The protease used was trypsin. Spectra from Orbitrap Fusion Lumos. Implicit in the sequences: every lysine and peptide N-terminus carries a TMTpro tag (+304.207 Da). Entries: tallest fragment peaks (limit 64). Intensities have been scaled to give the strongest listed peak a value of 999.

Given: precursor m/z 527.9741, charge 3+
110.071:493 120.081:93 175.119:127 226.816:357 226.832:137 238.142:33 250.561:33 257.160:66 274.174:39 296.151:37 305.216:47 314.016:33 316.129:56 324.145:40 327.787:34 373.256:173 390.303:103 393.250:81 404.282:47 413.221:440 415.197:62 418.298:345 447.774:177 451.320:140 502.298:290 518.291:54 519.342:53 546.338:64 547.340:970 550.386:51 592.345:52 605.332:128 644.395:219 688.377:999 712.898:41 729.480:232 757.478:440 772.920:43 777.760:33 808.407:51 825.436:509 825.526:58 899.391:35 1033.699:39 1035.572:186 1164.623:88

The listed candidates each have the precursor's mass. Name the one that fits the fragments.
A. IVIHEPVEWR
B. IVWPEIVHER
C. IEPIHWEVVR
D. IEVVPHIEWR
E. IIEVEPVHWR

Answer: C
Per candidate, the matched b and y ions number 3 for A, 3 for B, 15 for C, 6 for D and 3 for E.

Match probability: 0.99
Annotation:
- 175.119: y1+
- 373.256: y3+
- 502.298: y4+
- 688.377: y5+
- 825.436: y6+
- 413.221: y6++
- 1035.572: y8+
- 518.291: y8++
- 1164.623: y9+
- 418.298: b1+
- 547.340: b2+
- 644.395: b3+
- 757.478: b4+
- 447.774: b5++
- 605.332: b7++
- 257.160: y2-NH3+
- 808.407: y6-NH3+
- 390.303: a1+
- 519.342: a2+
- 729.480: a4+
- 296.151: int(HW-CO)
- 316.129: int(WE)
- 324.145: int(HW)
- 415.197: int(WEV)
- 110.071: immonium H
- 305.216: cleaved tag